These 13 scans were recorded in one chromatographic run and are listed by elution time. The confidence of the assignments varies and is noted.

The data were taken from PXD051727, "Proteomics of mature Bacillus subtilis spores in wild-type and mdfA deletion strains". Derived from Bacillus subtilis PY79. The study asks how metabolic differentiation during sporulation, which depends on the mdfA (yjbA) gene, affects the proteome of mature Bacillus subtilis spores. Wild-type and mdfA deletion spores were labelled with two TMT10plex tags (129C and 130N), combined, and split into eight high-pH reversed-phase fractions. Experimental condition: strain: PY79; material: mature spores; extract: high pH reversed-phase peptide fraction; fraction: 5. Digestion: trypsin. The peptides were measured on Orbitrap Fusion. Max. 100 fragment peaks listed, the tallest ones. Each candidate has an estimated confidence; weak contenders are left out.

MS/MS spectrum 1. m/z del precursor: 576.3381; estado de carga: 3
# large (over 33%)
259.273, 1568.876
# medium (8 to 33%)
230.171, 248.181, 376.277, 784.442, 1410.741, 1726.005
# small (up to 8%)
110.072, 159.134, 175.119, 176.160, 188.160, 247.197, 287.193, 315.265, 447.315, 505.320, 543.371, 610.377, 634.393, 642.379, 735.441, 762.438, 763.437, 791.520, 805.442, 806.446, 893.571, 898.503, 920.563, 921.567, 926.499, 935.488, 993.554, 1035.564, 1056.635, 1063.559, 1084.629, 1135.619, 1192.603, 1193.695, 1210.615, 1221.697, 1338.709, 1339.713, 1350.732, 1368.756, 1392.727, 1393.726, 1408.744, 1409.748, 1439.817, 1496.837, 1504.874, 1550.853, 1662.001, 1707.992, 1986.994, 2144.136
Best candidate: (tmt)-GFK(tmt)EYHEK(tmt) isolated at M+2
ID confidence: 90%
Calculated mass: 1723.9866 Da | Measured neutral mass: 1725.992 Da (M+2 peak)
Peak assignments: 376.28 is y(1), 505.32 is y(2), 642.38 is y(3), 805.44 is y(4), 287.19 is b(1), 791.52 is b(3), 920.56 is b(4), 110.07 is immonium H, 230.17 is intact tag, 806.45 is y(4) M+1, 921.57 is b(4) M+1

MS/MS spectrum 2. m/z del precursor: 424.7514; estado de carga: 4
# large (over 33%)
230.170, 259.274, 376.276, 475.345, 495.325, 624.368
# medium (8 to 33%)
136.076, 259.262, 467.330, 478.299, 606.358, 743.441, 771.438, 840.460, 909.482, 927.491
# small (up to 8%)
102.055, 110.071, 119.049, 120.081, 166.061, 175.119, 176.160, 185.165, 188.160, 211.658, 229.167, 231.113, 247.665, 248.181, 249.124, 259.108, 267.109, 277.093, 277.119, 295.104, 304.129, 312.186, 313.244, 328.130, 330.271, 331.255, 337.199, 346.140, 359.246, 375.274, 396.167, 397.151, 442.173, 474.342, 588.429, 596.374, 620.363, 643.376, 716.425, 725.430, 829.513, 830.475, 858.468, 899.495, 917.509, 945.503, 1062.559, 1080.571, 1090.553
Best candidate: K(tmt)HEFSSYLVK(tmt)
ID confidence: 99%
Calculated mass: 1694.9761 Da | Measured neutral mass: 1694.976 Da
Peak assignments: 376.28 is y(1), 475.35 is y(2), 588.43 is y(3), 495.33 is b(2), 624.37 is b(3), 771.44 is b(4), 858.47 is b(5), 945.50 is b(6), 359.25 is y(1)-NH3, 478.30 is b(2)-NH3, 606.36 is b(3)-H2O, 840.46 is b(5)-H2O, 927.49 is b(6)-H2O, 1090.55 is b(7)-H2O, 330.27 is a(1), 467.33 is a(2), 596.37 is a(3), 743.44 is a(4), 830.48 is a(5), 917.51 is a(6), 249.12 is int EF-CO, 259.11 is int EF-H2O, 267.11 is int HE, 277.12 is int EF, 102.06 is immonium E, 110.07 is immonium H, 120.08 is immonium F, 136.08 is immonium Y, 230.17 is intact tag

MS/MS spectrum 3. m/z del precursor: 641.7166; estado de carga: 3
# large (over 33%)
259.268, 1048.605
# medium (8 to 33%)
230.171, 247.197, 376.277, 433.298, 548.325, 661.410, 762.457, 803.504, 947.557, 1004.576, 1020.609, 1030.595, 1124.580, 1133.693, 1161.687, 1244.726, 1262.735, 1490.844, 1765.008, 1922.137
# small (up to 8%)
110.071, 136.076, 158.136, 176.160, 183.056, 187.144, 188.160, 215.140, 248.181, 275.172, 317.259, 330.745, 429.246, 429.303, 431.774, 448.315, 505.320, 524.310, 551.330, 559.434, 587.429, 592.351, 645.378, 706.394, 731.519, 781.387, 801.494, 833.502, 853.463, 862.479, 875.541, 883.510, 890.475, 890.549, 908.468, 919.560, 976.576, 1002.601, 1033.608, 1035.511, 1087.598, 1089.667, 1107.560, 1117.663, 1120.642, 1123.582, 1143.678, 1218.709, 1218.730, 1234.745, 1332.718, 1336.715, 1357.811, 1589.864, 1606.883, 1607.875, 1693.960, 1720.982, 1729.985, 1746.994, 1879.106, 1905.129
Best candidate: (tmt)-K(tmt)TDSGTITLN(deam)GK(tmt)
ID confidence: 99%
Calculated mass: 1922.1293 Da | Measured neutral mass: 1922.128 Da
Peak assignments: 376.28 is y(1), 433.30 is y(2), 548.33 is y(3), 661.41 is y(4), 762.46 is y(5), 875.54 is y(6), 1033.61 is y(8), 1120.64 is y(9), 1336.72 is y(11), 587.43 is b(1), 803.50 is b(3), 947.56 is b(5), 1048.61 is b(6), 1161.69 is b(7), 1262.74 is b(8), 1490.84 is b(10), 1030.60 is b(6)-H2O, 1143.68 is b(7)-H2O, 1244.73 is b(8)-H2O, 1357.81 is b(9)-H2O, 559.43 is a(1), 919.56 is a(5), 1020.61 is a(6), 1133.69 is a(7), 1234.75 is a(8), 230.17 is intact tag

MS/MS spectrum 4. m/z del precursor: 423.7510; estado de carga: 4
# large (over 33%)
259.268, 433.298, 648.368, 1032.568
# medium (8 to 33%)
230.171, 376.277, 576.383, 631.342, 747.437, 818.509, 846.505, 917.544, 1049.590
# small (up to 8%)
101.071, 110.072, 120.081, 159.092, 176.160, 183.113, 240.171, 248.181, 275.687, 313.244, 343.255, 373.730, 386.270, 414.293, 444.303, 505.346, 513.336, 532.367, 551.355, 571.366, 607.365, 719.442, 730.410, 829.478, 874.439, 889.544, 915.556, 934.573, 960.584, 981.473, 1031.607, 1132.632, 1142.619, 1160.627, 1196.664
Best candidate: (tmt)-RFDVVAN(deam)QVGK(tmt)
ID confidence: 85%
Competing matches: (tmt)-RFDVVANQVGK(tmt) isolated at M+1 (5%)
Calculated mass: 1690.9772 Da | Measured neutral mass: 1690.975 Da
Peak assignments (top candidate): 376.28 is y(1), 433.30 is y(2), 532.37 is y(3), 386.27 is b(1), 648.37 is b(3), 747.44 is b(4), 846.51 is b(5), 917.54 is b(6), 1032.57 is b(7), 1160.63 is b(8), 631.34 is b(3)-NH3, 730.41 is b(4)-NH3, 829.48 is b(5)-NH3, 1142.62 is b(8)-H2O, 505.35 is a(2), 719.44 is a(4), 818.51 is a(5), 889.54 is a(6), 1132.63 is a(8), 101.07 is immonium Q, 120.08 is immonium F, 230.17 is intact tag

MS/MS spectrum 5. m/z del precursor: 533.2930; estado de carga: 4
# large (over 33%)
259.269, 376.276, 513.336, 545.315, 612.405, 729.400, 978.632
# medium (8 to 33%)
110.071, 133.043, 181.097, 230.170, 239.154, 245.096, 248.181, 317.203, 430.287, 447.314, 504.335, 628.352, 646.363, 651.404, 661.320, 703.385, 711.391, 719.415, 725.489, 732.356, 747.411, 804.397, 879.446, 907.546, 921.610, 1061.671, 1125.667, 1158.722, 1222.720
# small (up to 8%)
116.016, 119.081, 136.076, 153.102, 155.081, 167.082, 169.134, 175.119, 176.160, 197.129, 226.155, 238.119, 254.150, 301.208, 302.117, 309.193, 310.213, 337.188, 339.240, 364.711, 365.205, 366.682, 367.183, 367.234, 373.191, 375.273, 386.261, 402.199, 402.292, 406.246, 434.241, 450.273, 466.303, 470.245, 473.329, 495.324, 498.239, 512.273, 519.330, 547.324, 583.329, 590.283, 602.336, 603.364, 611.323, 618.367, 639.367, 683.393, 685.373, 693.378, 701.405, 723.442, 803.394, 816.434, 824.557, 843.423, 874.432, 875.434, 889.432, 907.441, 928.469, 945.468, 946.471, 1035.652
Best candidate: (tmt)-SLDTTC(cam)PM(ox)GPVLVHK(tmt) isolated at M+1
ID confidence: 98%
Calculated mass: 2128.1426 Da | Measured neutral mass: 2129.143 Da (M+1 peak)
Peak assignments: 376.28 is y(1), 513.34 is y(2), 612.41 is y(3), 725.49 is y(4), 824.56 is y(5), 921.61 is y(6), 978.63 is y(7), 1125.67 is y(8), 1222.72 is y(9), 317.20 is b(1), 430.29 is b(2), 545.32 is b(3), 646.36 is b(4), 747.41 is b(5), 907.44 is b(6), 495.32 is y(2)-H2O, 1061.67 is y(8)-CH4SO, 1158.72 is y(9)-CH4SO, 628.35 is b(4)-H2O, 729.40 is b(5)-H2O, 889.43 is b(6)-H2O, 402.29 is a(2), 618.37 is a(4), 719.42 is a(5), 879.45 is a(6), 155.08 is int GP, 169.13 is int PV-CO, 197.13 is int PV, 245.10 is int PM(ox), 254.15 is int GPV, 302.12 is int PM(ox)G, 310.21 is int PVL, 367.23 is int GPVL, 498.24 is int PM(ox)GPV, 611.32 is int PM(ox)GPVL, 110.07 is immonium H, 133.04 is immonium C(cam), 230.17 is intact tag

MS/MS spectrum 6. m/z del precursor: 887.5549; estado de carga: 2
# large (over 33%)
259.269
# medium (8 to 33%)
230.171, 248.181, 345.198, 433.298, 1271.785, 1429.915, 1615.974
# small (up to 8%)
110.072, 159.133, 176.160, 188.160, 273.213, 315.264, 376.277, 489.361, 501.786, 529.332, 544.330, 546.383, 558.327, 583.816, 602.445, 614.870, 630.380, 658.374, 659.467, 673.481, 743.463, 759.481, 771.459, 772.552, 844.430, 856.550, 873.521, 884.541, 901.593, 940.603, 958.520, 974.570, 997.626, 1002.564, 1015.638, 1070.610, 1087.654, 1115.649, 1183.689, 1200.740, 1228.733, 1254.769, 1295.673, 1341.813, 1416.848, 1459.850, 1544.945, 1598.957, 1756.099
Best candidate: (tmt)-N(deam)GK(tmt)NELLLGK(tmt)
ID confidence: 99%
Calculated mass: 1773.0969 Da | Measured neutral mass: 1773.095 Da
Peak assignments: 376.28 is y(1), 433.30 is y(2), 546.38 is y(3), 659.47 is y(4), 772.55 is y(5), 901.59 is y(6), 1015.64 is y(7), 1429.92 is y(9), 345.20 is b(1), 759.48 is b(3), 873.52 is b(4), 1002.56 is b(5), 501.79 is b(5) 2+, 1115.65 is b(6), 558.33 is b(6) 2+, 1228.73 is b(7), 614.87 is b(7) 2+, 1341.81 is b(8), 997.63 is y(7)-H2O, 974.57 is a(5), 1087.65 is a(6), 1200.74 is a(7), 529.33 is int GK(tmt)N, 658.37 is int GK(tmt)NE, 230.17 is intact tag

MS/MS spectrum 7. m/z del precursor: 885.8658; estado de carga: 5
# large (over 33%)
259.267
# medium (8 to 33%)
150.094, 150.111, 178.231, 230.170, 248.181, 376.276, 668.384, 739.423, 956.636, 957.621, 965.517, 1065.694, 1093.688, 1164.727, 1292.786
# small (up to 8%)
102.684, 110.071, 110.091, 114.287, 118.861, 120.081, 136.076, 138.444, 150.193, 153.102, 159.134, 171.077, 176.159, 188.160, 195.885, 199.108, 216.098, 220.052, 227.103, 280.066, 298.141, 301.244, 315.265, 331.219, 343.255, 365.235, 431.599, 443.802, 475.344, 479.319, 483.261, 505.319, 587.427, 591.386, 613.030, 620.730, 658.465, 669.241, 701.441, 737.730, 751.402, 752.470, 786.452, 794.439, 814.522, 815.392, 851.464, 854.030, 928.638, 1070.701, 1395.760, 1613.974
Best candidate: (tmt)-K(tmt)LGGAAHAQPIK(tmt)LDYC(cam)SNC(cam)NDELNTPEAYEK(tmt) isolated at M+2
ID confidence: 80%
Measured neutral mass: 4424.293 Da (M+2 peak)
Peak assignments: 376.28 is y(1), 505.32 is y(2), 668.38 is y(3), 739.42 is y(4), 965.52 is y(6), 483.26 is y(6) 2+, 587.43 is b(1), 956.64 is b(6), 1093.69 is b(7), 365.24 is b(7) 3+, 1164.73 is b(8), 1292.79 is b(9), 431.60 is b(9) 3+, 620.73 is b(12) 3+, 928.64 is a(6), 1065.69 is a(7), 298.14 is int PEA, 110.07 is immonium H, 136.08 is immonium Y, 230.17 is intact tag

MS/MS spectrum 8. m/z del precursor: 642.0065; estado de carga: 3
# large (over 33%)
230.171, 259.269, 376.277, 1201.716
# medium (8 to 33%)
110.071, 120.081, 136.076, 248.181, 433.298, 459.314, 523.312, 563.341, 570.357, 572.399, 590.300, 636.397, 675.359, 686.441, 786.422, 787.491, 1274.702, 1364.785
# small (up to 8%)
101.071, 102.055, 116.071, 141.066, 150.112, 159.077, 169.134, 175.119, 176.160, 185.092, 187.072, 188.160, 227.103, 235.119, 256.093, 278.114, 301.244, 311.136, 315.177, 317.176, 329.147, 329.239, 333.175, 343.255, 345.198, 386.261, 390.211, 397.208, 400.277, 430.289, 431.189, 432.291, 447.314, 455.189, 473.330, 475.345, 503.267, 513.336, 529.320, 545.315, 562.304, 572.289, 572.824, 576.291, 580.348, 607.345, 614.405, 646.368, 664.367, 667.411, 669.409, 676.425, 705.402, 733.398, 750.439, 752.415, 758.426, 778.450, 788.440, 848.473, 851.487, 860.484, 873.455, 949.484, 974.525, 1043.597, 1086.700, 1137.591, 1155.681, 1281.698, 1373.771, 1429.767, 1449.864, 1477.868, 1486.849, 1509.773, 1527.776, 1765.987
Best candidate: (tmt)-DTGSPVYNAIVWQSR isolated at M+2
ID confidence: 90%
Calculated mass: 1920.9897 Da | Measured neutral mass: 1922.998 Da (M+2 peak)
Peak assignments: 175.12 is y(1), 390.21 is y(3), 576.29 is y(4), 675.36 is y(5), 788.44 is y(6), 345.20 is b(1), 503.27 is b(3), 590.30 is b(4), 786.42 is b(6), 949.48 is b(7), 572.29 is b(4)-H2O, 562.30 is a(4), 758.43 is a(6), 101.07 is immonium Q, 136.08 is immonium Y, 230.17 is intact tag

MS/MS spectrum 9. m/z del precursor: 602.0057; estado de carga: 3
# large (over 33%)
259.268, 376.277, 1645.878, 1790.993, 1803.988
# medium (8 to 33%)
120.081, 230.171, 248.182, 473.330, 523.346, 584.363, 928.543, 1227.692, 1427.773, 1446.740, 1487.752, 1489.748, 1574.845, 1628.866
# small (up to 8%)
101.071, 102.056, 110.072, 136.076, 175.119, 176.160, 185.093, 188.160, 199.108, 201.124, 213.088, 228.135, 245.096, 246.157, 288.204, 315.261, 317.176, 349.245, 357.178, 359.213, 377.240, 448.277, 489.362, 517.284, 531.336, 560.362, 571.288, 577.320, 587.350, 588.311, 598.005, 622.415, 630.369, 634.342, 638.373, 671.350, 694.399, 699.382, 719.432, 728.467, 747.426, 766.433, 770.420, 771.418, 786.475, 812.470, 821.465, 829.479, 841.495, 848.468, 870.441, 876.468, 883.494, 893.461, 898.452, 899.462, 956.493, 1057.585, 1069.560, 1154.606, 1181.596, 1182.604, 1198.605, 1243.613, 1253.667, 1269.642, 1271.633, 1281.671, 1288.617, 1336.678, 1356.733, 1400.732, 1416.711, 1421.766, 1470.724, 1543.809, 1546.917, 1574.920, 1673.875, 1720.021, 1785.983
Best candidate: unidentified
Measured neutral mass: 1802.995 Da

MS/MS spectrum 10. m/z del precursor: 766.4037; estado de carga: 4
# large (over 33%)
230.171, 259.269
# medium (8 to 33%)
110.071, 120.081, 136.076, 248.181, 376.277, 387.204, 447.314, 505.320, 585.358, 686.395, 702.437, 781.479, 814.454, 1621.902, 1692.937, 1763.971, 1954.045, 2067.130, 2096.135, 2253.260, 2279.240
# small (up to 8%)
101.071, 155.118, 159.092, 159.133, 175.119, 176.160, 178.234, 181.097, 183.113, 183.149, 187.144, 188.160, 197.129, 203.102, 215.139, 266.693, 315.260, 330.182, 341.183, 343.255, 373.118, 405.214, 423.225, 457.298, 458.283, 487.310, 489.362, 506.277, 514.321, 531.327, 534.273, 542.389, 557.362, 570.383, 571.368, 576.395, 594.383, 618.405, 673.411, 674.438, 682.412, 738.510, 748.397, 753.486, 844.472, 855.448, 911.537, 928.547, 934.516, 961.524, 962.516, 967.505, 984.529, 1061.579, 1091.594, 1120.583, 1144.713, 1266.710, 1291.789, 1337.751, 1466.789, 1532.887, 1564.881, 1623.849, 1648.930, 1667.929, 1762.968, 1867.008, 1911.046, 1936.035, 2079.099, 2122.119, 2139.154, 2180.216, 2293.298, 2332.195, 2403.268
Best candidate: (tmt)-VAGGAPVFFC(cam)N(deam)DQK(tmt)EM(ox)ELFAK(tmt)
ID confidence: 60%
Competing matches: (tmt)-VAGGAPVFFC(cam)NDQ(deam)K(tmt)EM(ox)ELFAK(tmt) (20%); (tmt)-VAGGAPVFFC(cam)NDQK(tmt)EM(ox)ELFAK(tmt) isolated at M+1 (10%)
Measured neutral mass: 3061.586 Da
Peak assignments (top candidate): 376.28 is y(1), 447.31 is y(2), 594.38 is y(3), 457.30 is b(3), 514.32 is b(4), 585.36 is b(5), 682.41 is b(6), 781.48 is b(7), 928.55 is b(8), 1648.93 is y(10)-CH4SO, 1763.97 is y(11)-CH4SO, 967.51 is b(14)-NH3 2+, 557.36 is a(5), 753.49 is a(7), 101.07 is immonium Q, 120.08 is immonium F, 230.17 is intact tag

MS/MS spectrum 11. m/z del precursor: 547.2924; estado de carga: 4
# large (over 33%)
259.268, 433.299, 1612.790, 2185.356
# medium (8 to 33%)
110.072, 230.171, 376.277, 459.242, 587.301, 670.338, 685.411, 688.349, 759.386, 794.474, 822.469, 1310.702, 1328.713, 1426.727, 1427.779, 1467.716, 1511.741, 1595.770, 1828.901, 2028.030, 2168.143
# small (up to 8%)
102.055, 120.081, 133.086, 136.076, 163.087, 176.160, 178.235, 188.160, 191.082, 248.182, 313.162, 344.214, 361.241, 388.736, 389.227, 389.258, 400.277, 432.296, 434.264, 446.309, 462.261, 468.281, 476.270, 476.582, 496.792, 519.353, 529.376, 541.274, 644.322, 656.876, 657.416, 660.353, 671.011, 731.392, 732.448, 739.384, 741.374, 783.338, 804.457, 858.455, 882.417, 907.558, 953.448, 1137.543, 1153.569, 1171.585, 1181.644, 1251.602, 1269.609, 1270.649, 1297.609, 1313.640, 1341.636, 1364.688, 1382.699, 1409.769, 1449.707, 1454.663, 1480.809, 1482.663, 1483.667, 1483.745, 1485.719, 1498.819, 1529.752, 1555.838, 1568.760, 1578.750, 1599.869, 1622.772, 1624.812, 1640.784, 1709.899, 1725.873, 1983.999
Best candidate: unidentified
Measured neutral mass: 2185.140 Da

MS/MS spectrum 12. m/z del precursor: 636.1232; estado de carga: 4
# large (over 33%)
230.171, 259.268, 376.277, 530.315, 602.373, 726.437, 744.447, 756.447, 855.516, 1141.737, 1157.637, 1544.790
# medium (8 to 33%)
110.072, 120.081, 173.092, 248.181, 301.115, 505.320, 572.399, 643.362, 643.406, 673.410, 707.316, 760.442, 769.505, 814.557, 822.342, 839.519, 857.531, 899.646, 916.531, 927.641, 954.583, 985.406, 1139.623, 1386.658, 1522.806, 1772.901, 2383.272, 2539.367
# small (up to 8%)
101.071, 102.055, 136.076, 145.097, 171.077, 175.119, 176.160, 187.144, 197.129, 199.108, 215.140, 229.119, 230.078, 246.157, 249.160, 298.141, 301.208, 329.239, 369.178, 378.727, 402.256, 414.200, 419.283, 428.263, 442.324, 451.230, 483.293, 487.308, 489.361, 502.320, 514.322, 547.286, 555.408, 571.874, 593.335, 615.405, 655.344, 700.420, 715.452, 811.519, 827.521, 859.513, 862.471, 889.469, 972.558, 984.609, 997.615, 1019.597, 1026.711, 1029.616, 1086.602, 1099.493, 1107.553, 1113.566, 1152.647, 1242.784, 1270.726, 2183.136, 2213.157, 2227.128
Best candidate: (tmt)-ATQITLN(deam)NALQLIGVSAPEK(tmt) isolated at M+1
ID confidence: 90%
Calculated mass: 2539.4627 Da | Measured neutral mass: 2540.464 Da (M+1 peak)
Peak assignments: 376.28 is y(1), 505.32 is y(2), 602.37 is y(3), 673.41 is y(4), 760.44 is y(5), 859.51 is y(6), 916.53 is y(7), 1029.62 is y(8), 301.21 is b(1), 402.26 is b(2), 530.32 is b(3), 744.45 is b(5), 857.53 is b(6), 972.56 is b(7), 1086.60 is b(8), 1157.64 is b(9), 1270.73 is b(10), 487.31 is y(2)-H2O, 726.44 is b(5)-H2O, 839.52 is b(6)-H2O, 1139.62 is b(9)-H2O, 502.32 is a(3), 298.14 is int APE, 301.12 is int N(deam)NA, 414.20 is int LN(deam)NA, 101.07 is immonium Q, 102.06 is immonium E, 230.17 is intact tag

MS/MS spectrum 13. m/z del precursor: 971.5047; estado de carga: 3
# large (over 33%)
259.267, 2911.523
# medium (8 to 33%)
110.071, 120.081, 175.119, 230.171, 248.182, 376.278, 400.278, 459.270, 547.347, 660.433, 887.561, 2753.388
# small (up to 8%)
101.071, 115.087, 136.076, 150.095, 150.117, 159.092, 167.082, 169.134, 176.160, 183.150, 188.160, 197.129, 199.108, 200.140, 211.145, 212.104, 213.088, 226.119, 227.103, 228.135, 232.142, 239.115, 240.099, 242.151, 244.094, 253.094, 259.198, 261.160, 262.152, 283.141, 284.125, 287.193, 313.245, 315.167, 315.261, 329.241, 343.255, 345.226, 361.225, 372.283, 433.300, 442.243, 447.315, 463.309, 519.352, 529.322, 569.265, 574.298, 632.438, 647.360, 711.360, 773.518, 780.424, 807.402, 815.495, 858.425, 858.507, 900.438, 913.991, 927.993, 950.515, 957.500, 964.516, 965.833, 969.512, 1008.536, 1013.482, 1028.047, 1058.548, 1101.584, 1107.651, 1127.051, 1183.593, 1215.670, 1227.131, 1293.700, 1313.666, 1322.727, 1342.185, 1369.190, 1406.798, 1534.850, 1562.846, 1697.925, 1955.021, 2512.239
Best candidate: (tmt)-GLFIINPEGELQYQTVFHNNIGR, carrying an aluminium ion in place of three protons (+23.958 Da) at an undetermined site
ID confidence: 90%
Measured neutral mass: 2911.492 Da
Peak assignments: 175.12 is y(1), 232.14 is y(2), 345.23 is y(3), 459.27 is y(4), 900.44 is y(15) 2+, 1013.48 is y(17) 2+, 1127.05 is y(19) 2+, 1183.59 is y(20) 2+, 1313.67 is y(22) 2+, 287.19 is b(1), 400.28 is b(2), 547.35 is b(3), 660.43 is b(4), 773.52 is b(5), 887.56 is b(6), 442.24 is y(4)-NH3, 259.20 is a(1), 372.28 is a(2), 519.35 is a(3), 632.44 is a(4), 965.83 is parent-NH3 3+, 284.13 is int PEG, 101.07 is immonium Q, 110.07 is immonium H, 120.08 is immonium F, 136.08 is immonium Y, 230.17 is intact tag